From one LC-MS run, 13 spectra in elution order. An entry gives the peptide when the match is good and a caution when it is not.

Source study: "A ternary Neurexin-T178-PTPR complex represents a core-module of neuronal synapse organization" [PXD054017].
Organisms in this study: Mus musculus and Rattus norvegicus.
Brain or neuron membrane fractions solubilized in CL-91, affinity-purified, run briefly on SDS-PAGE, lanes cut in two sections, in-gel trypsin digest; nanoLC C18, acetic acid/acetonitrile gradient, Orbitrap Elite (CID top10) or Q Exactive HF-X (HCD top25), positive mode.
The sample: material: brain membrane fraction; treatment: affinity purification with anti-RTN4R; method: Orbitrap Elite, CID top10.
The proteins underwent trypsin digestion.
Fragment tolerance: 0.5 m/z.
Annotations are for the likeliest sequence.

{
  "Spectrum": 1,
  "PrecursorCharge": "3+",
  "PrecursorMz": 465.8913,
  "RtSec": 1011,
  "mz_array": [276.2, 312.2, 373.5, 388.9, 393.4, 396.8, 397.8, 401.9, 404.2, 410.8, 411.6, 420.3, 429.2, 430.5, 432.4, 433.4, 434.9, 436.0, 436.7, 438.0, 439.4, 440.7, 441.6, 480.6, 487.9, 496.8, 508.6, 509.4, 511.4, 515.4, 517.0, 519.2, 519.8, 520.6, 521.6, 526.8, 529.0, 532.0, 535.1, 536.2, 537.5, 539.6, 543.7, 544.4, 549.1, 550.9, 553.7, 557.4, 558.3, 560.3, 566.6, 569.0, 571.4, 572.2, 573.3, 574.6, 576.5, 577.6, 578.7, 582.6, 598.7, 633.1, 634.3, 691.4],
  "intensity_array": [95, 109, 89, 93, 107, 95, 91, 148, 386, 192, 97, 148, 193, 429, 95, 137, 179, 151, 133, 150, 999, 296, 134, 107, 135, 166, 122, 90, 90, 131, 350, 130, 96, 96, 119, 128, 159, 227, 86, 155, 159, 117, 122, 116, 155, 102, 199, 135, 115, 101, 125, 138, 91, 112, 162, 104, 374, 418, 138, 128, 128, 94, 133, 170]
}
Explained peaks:
m/z 276.2: y2
m/z 404.2: y4
m/z 576.5: y5
m/z 691.4: y6
m/z 430.5: y8^2
m/z 537.5: b5
Leading candidate: LQHTGPADD(+57.02)GATR
Assignment confidence: 0.55
Alternatives: LQH(+57.02)TGPADDGATR, probability 0.10

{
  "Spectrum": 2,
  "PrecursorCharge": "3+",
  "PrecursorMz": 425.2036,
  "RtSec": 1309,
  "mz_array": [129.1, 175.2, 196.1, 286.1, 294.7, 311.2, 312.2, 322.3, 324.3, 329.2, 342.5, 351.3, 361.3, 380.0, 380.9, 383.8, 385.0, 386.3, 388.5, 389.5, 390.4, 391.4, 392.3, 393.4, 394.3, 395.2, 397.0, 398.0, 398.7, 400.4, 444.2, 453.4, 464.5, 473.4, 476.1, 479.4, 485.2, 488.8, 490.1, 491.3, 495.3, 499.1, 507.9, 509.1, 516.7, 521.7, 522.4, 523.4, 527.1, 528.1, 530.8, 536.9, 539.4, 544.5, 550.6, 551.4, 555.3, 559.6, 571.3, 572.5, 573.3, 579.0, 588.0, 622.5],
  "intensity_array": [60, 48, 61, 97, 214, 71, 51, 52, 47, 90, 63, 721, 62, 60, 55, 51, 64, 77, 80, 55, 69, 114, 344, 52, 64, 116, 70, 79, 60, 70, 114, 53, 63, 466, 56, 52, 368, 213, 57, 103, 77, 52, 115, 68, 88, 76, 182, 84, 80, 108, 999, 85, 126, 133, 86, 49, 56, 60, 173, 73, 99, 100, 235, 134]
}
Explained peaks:
m/z 175.2: y1
m/z 491.3: y3
m/z 294.7: y4^2
m/z 351.3: y5^2
m/z 473.4: y7^2
m/z 530.8: y8^2
m/z 329.2: b3
m/z 444.2: b4
m/z 573.3: b5
m/z 392.3: b7^2
m/z 311.2: b3-18
m/z 555.3: b5-18
Leading candidate: (+27.99)-GKDDEIPC(+57.02)RR
Assignment confidence: 0.85
Modified residues: formylation on the N-terminus and carbamidomethylation on C8; Intensity explained: 42%; Residues the ladder does not order: G1-K2, C8-R9

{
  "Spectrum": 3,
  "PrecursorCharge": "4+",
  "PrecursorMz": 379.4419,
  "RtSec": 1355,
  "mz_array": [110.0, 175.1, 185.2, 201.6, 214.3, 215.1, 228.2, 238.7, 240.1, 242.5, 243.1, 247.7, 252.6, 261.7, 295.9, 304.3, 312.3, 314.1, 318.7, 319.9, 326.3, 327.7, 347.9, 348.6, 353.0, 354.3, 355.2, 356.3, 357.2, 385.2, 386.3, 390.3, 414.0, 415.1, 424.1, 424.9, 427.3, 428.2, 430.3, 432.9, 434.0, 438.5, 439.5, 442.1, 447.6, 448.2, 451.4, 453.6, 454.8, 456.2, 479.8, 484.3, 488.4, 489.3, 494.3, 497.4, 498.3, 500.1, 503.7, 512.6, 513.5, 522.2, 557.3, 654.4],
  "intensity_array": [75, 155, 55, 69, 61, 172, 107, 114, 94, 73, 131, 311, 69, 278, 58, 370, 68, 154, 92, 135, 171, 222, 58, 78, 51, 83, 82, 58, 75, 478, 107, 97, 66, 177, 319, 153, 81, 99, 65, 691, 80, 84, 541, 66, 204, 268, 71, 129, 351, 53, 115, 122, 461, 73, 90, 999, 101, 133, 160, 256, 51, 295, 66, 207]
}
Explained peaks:
m/z 175.1: y1
m/z 304.3: y4^2
m/z 432.9: y6^2
m/z 497.4: y7^2
m/z 185.2: b1
m/z 385.2: b3
m/z 522.2: b4
m/z 261.7: b4^2
m/z 326.3: b5^2
m/z 390.3: b6^2
m/z 454.8: b7^2
m/z 228.2: a2
m/z 357.2: a3
m/z 110.0: H immonium
m/z 386.3: b3 isotope
Leading candidate: (+27.99)-RAEHEQEYIRR
Assignment confidence: 0.70

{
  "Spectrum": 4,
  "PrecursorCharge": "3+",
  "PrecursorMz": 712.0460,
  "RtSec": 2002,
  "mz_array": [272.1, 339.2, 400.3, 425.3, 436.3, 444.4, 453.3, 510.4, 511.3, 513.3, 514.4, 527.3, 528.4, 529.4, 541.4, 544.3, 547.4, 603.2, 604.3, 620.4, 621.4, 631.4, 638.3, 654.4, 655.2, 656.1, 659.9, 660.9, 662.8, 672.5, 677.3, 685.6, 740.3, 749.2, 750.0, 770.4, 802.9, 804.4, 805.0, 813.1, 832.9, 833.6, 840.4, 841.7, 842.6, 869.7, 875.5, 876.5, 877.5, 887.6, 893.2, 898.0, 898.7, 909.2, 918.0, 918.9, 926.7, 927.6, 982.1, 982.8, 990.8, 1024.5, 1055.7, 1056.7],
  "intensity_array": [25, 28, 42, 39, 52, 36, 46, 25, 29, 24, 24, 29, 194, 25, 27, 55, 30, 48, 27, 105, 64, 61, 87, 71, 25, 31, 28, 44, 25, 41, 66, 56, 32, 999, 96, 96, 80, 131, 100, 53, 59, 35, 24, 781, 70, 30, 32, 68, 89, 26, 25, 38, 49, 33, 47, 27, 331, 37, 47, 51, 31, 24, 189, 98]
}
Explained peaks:
m/z 544.3: y5
m/z 631.4: y6
m/z 887.6: y8
m/z 1055.7: y10
m/z 528.4: y10^2
m/z 749.2: y15^2
m/z 813.1: y16^2
m/z 841.7: y17^2
m/z 898.0: y18^2
m/z 926.7: y19^2
m/z 453.3: b5
m/z 510.4: b6
m/z 638.3: b7
m/z 436.3: b5-17
m/z 620.4: b7-18
m/z 804.4: b9-18 or y16-18^2
m/z 1056.7: y10 isotope
Leading candidate: GPQGLGQPSGSLPAK(+57.02)ASPQATK
Assignment confidence: 0.40

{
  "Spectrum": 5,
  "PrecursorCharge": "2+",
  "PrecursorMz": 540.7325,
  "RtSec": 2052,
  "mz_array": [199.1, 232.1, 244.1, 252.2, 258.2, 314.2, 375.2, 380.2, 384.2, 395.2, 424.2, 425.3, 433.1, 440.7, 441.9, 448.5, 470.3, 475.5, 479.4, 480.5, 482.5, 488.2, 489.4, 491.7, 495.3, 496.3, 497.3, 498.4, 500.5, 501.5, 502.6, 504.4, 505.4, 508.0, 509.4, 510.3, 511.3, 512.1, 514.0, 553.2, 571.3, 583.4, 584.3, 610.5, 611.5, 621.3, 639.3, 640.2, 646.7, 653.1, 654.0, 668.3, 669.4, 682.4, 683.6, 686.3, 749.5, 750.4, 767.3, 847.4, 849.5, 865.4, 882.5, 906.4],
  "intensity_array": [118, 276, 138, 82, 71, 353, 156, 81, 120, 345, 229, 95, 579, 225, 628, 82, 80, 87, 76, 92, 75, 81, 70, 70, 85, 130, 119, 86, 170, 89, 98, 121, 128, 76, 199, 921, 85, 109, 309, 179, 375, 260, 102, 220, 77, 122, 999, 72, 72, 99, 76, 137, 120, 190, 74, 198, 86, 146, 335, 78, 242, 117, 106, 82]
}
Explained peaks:
m/z 232.1: y2
m/z 395.2: y3
m/z 510.3: y4
m/z 639.3: y5
m/z 767.3: y6
m/z 384.2: y6^2
m/z 882.5: y7
m/z 441.9: y7^2
m/z 199.1: b2
m/z 314.2: b3
m/z 571.3: b5
m/z 686.3: b6
m/z 849.5: b7
m/z 906.4: b8
m/z 621.3: y5-18
m/z 489.4: y8-18^2
m/z 424.2: b4-18
m/z 553.2: b5-18
m/z 668.3: b6-18
m/z 511.3: y4 isotope
m/z 640.2: y5 isotope
Leading candidate: (+27.99)-GLDQEDYGR
Assignment confidence: 0.90
Modified residues: formylation on the N-terminus; Intensity explained: 52%; Source protein: Tight junction protein 2 (Tjp2, Q9Z0U1); Position in protein: 177-185; Species: Mus musculus; Residues the ladder does not order: G1-L2

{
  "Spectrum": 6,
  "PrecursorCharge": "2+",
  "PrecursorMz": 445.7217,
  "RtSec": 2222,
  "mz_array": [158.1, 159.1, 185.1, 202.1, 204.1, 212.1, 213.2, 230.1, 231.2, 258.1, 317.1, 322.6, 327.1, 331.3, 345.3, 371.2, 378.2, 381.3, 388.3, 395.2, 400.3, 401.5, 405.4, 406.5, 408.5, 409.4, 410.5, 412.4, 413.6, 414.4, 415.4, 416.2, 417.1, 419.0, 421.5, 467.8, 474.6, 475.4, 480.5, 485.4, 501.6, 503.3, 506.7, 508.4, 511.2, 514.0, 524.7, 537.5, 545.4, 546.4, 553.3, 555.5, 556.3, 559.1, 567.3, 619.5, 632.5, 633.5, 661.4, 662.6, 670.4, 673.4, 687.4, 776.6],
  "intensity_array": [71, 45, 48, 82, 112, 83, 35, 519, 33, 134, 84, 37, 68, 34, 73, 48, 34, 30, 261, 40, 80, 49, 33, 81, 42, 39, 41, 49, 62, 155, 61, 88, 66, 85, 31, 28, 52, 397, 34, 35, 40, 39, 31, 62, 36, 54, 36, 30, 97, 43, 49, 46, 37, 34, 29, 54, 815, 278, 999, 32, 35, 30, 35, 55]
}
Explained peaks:
m/z 204.1: y2
m/z 317.1: y3
m/z 388.3: y4
m/z 475.4: y5
m/z 661.4: y6
m/z 230.1: b2
m/z 416.2: b3
m/z 503.3: b4
m/z 687.4: b6
m/z 212.1: b2-18
m/z 202.1: a2
m/z 662.6: y6 isotope
Leading candidate: GD(+57.02)WSALGK
Assignment confidence: 0.50
Alternatives: (+57.02)-GDWSALGK, probability 0.25

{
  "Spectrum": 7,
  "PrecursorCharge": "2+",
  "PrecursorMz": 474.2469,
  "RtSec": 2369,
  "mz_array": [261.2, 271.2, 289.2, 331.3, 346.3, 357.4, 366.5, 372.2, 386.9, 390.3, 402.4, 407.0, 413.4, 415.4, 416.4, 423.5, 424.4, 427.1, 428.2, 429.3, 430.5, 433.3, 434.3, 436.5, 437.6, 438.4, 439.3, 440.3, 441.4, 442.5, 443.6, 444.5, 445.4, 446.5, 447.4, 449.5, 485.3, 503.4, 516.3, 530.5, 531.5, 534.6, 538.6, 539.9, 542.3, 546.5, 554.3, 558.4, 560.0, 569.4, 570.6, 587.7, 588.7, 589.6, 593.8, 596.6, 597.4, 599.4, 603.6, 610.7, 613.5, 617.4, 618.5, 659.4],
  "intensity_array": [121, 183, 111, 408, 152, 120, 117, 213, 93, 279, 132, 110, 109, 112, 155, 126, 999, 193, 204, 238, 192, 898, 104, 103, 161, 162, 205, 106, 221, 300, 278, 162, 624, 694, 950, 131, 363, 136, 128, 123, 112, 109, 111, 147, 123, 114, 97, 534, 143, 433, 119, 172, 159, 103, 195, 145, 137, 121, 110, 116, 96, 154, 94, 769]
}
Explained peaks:
m/z 331.3: y3
m/z 445.4: y4
m/z 558.4: y5
m/z 659.4: y6
m/z 289.2: b2
m/z 390.3: b3
m/z 503.4: b4
m/z 617.4: b5
m/z 271.2: b2-18
m/z 372.2: b3-18
m/z 485.3: b4-18
m/z 261.2: a2
Leading candidate: (+27.99)-M(+15.99)LTINPSK
Assignment confidence: 0.85
Modified residues: formylation on the N-terminus and oxidation on M1; Intensity explained: 27%; Residues the ladder does not order: M1-L2, P6-K8

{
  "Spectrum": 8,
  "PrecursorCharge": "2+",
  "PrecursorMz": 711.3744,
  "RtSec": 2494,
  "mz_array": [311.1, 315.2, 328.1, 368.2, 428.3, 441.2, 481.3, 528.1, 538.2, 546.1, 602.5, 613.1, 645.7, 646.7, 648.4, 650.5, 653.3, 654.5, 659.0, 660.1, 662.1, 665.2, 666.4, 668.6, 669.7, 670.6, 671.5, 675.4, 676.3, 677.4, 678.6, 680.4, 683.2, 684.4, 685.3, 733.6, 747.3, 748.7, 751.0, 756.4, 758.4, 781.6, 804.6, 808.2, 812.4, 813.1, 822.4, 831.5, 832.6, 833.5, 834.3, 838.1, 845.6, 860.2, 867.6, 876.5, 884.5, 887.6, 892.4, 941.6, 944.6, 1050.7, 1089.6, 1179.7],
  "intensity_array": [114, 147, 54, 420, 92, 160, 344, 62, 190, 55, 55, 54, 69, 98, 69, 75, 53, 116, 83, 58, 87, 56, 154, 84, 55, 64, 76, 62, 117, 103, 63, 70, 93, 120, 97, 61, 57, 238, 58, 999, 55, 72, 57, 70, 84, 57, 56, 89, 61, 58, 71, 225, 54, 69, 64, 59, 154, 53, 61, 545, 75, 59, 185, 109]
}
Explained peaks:
m/z 315.2: y3
m/z 428.3: y4
m/z 756.4: y8
m/z 884.5: y9
m/z 941.6: y10
m/z 311.1: b3
m/z 368.2: b4
m/z 481.3: b5
m/z 538.2: b6
m/z 666.4: b7
m/z 648.4: b7-18
m/z 1089.6: b12-18
m/z 822.4: a9
Leading candidate: (+27.99)-GPQGLGQPSGSLPAK
Assignment confidence: 0.90
Modified residues: formylation on the N-terminus; Intensity explained: 46%; Source protein: Protein bassoon (Bsn, O88737); Position in protein: 556-570; Species: Mus musculus; Residues the ladder does not order: G1-Q3, P8-S11, P13-K15

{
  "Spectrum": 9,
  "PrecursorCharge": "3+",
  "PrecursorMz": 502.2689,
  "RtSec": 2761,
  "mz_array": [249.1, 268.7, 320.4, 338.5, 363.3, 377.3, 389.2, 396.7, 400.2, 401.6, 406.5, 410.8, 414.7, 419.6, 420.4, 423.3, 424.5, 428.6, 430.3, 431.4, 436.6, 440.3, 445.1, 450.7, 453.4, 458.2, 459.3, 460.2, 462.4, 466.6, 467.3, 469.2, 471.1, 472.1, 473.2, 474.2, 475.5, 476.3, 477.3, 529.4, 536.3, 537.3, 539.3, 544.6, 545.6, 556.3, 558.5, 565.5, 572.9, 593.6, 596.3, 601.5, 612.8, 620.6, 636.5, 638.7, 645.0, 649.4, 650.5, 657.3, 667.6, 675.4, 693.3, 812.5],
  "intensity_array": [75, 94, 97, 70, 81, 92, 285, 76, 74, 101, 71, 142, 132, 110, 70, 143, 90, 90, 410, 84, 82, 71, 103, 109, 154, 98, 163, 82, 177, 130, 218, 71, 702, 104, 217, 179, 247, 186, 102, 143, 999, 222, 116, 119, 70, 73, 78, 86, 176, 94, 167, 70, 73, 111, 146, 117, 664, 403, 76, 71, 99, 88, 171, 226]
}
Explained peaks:
m/z 389.2: y3
m/z 536.3: y4
m/z 649.4: y5
m/z 812.5: y6
m/z 471.1: y7^2
m/z 539.3: y8^2
m/z 596.3: y9^2
m/z 645.0: y10^2
m/z 430.3: y10^3
m/z 693.3: b6
m/z 400.2: a4
m/z 537.3: y4 isotope
m/z 650.5: y5 isotope
Leading candidate: (+27.99)-TSPNHKYIFTLR
Assignment confidence: 0.75
Alternatives: TS(+27.99)PNHKYIFTLR, probability 0.10; T(+27.99)SPNHKYIFTLR, probability 0.05

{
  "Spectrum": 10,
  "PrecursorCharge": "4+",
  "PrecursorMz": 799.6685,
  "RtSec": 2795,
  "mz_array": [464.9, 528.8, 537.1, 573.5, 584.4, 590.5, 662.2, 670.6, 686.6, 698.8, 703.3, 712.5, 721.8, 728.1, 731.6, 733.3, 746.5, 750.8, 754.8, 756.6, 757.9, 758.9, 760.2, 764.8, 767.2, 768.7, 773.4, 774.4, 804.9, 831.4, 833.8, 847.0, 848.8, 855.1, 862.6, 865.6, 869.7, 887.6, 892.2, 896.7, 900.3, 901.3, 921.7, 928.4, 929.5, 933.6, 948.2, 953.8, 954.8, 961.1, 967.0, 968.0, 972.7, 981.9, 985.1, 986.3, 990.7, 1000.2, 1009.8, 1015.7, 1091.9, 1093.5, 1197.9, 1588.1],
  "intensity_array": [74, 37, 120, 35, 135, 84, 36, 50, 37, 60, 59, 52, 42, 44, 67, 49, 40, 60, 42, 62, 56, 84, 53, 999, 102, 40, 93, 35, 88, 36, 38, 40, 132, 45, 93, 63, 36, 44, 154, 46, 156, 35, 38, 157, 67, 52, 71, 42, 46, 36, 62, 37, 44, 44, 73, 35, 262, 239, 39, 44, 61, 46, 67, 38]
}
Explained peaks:
m/z 831.4: y9
m/z 928.4: y10
m/z 528.8: y11^2
m/z 756.6: y16^2
m/z 804.9: y17^2
m/z 537.1: y17^3
m/z 848.8: y18^2
m/z 892.2: y19^2
m/z 1000.2: y21^2
m/z 1197.9: b11
m/z 972.7: b19^2
m/z 865.6: b8-18
m/z 590.5: b11-18^2
m/z 862.6: b17-18^2
m/z 929.5: y10 isotope
Leading candidate: (+57.02)-LLATVLSQKSVSESSPGDSPVKPPEGSSGAAR
Assignment confidence: 0.50
Alternatives: LLATVLSQK(+57.02)SVSESSPGDSPVKPPEGSSGAAR, probability 0.10

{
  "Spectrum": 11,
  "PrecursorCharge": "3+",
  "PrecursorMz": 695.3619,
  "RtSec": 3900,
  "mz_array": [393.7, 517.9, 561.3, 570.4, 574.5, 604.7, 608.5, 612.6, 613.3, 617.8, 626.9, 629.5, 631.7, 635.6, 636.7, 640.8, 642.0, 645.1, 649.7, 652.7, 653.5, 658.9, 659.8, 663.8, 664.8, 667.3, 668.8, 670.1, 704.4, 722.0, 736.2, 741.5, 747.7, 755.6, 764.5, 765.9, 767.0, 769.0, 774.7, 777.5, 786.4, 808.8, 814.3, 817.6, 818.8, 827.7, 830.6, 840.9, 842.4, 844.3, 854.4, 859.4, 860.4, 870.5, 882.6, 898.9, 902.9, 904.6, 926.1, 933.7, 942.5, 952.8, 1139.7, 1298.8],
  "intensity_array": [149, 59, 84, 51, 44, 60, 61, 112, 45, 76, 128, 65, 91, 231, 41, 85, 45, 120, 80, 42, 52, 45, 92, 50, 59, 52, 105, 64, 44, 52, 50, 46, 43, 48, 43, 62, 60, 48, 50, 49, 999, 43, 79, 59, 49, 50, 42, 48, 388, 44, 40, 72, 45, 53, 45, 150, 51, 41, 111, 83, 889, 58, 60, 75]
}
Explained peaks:
m/z 574.5: y5
m/z 786.4: y7
m/z 393.7: y7^2
m/z 842.4: y16^2
m/z 898.9: y17^2
m/z 942.5: y18^2
m/z 1298.8: b13
m/z 926.1: b18^2
m/z 933.7: y18-18^2
m/z 640.8: b13-18^2
Leading candidate: SLSLGGHVGFDS(+27.99)LPDQLVSK
Assignment confidence: 0.80

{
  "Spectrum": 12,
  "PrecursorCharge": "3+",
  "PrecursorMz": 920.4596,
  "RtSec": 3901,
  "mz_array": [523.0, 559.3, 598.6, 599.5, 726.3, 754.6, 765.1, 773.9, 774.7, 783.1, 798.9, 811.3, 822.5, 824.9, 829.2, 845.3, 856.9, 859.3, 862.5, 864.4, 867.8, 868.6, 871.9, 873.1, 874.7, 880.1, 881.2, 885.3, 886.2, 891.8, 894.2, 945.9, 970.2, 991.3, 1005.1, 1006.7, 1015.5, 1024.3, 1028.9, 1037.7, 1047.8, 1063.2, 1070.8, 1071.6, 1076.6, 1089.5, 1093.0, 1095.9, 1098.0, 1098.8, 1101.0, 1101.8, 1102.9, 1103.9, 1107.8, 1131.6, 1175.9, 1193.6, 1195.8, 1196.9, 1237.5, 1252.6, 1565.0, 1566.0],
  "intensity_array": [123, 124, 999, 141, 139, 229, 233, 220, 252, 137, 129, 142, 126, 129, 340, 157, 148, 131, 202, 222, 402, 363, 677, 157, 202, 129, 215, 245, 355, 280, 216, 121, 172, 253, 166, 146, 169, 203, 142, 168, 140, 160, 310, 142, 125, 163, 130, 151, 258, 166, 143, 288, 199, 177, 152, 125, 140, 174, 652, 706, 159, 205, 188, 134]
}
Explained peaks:
m/z 1195.8: y9
m/z 598.6: y9^2
m/z 754.6: y13^2
m/z 811.3: y14^2
m/z 1101.0: y21^2
m/z 1193.6: y23^2
m/z 559.3: b6
m/z 881.2: b9
m/z 1252.6: b14
m/z 783.1: b18^2
m/z 880.1: b20^2
m/z 1037.7: b22^2
m/z 864.4: b9-17
m/z 773.9: b18-18^2
m/z 822.5: b19-18^2
Leading candidate: TGSEPSPPQGGGSLGPSAPPE(+57.02)EIWVLR
Assignment confidence: 0.20
Alternatives: TGSEPSPPQGGGSLGPSAPPEE(+57.02)IWVLR, probability 0.20

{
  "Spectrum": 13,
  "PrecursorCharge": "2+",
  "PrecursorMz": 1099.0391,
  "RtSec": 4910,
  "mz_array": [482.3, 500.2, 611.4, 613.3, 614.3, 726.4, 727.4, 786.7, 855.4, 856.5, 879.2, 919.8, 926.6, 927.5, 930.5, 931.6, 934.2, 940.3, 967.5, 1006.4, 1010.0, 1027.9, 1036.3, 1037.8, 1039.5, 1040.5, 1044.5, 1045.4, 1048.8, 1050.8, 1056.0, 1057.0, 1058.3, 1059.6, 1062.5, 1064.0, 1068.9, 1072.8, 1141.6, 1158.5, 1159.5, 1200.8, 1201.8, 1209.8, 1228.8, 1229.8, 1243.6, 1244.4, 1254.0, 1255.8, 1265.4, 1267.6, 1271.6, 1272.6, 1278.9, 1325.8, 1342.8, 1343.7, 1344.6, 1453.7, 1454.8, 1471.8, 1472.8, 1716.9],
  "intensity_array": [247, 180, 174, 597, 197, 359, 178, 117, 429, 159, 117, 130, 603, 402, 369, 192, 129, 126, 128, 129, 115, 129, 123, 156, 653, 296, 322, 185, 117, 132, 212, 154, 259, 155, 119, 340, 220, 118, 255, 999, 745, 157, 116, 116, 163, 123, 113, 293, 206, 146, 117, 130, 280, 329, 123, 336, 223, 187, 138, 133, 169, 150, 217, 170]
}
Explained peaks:
m/z 611.4: y5
m/z 930.5: y8
m/z 1044.5: y9
m/z 1158.5: y10
m/z 1271.6: y11
m/z 1342.8: y12
m/z 1471.8: y13
m/z 500.2: b4
m/z 613.3: b5
m/z 726.4: b6
m/z 855.4: b7
m/z 926.6: b8
m/z 1039.5: b9
m/z 1267.6: b11
m/z 1141.6: y10-17
m/z 1453.7: y13-18
m/z 1454.8: y13-17
m/z 482.3: y4 or b4-18
m/z 614.3: b5 isotope
m/z 727.4: b6 isotope
m/z 856.5: b7 isotope
m/z 927.5: b8 isotope
m/z 931.6: y8 isotope
m/z 1040.5: b9 isotope
m/z 1045.4: y9 isotope
m/z 1159.5: y10 isotope
m/z 1343.7: y12 isotope
Leading candidate: (+27.99)-ITEQLIEAINNGDFEAYTK
Assignment confidence: 0.90
Modified residues: formylation on the N-terminus; Intensity explained: 59%; Residues the ladder does not order: I1-Q4, G12-F14, E15-K19